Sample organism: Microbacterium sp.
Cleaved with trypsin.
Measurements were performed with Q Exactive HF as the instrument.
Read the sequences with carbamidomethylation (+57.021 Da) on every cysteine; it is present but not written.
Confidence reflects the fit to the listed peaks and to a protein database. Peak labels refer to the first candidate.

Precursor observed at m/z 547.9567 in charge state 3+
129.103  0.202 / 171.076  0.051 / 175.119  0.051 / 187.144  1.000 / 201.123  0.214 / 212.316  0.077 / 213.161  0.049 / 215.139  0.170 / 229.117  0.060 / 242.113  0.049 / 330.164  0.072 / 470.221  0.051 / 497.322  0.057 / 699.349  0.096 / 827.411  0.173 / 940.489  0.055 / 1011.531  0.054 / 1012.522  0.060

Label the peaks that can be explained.
175.119 -> y1, 187.144 -> a2, 201.123 -> internal-IS, 215.139 -> b2, 229.117 -> internal-ID, 330.164 -> b3, 699.349 -> y6, 827.411 -> y7, 940.489 -> y8, 1011.531 -> y9

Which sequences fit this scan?
#1 TIDISTALQTTHNAR - very high